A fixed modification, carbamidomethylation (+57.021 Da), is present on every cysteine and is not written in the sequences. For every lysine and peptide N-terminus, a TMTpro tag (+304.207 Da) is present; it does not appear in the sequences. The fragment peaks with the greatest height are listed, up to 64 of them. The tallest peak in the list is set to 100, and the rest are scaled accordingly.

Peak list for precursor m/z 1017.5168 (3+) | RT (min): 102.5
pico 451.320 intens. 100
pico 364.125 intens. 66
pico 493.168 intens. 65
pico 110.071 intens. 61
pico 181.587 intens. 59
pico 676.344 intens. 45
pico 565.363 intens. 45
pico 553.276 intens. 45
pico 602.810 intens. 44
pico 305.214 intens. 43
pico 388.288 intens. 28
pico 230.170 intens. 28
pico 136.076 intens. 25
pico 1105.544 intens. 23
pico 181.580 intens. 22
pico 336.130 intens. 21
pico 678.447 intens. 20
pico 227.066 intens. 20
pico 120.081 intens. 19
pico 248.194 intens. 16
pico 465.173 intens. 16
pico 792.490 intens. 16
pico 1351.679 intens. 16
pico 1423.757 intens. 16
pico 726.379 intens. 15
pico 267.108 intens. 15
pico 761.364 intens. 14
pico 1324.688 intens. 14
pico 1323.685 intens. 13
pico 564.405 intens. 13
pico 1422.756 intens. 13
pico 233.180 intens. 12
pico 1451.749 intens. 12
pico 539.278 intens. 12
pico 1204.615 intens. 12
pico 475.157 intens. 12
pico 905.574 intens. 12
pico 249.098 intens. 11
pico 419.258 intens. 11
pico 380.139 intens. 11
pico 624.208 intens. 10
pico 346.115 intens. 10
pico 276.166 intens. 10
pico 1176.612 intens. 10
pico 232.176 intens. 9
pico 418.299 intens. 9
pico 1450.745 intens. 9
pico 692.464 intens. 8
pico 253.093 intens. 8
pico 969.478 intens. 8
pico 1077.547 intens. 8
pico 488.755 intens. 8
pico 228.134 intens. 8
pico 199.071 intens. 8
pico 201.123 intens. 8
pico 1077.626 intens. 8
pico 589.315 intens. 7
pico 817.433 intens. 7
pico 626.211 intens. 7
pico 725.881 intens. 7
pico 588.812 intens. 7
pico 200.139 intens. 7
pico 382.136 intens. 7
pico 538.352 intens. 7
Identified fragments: y1 = 451.320, b8++ = 676.344, y2 = 565.363, b6++ = 553.276, b7++ = 602.810, tag ion = 305.214, b6 = 1105.544, y3 = 678.447, Imm-F = 120.081, y4 = 792.490, b8 = 1351.679, a9 isotope = 1423.757, a8 isotope = 1324.688, a8 = 1323.685, a9 = 1422.756, b9 isotope = 1451.749, b7 = 1204.615, y5 = 905.574, a7 = 1176.612, b9 = 1450.745, a6 = 1077.547, b5++ = 488.755, y7 = 1077.626, b9++ = 725.881
Matches:
#1 RQEEEEVFVIS(+79.97)ENGDLNLNK 0.99
Formula: C116[13C]14H211N30[15N]4O47P
Error: +1.0 ppm
Matched intensity: 44%
Residues the ladder does not order: R1-E5, I10-N13, G14-D15

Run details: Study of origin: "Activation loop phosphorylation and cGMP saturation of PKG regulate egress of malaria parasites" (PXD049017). The analysed material came from Plasmodium falciparum 3D7. Sample details: strain: 3D7; material: schizonts; treatment: compound 2 for 2 h then washout for 15 min; extract: phosphopeptides (SMOAC TiO2 and Fe-NTA), high pH reversed-phase fraction; tmt mix: PKG-GFP control, pkg T695A and pkg T695E lines (rapamycin treated), 3 biological x 2 technical replicates; fraction: 4. The enzyme used for digestion was trypsin. Spectra from Orbitrap Eclipse, fragmentation method HCD.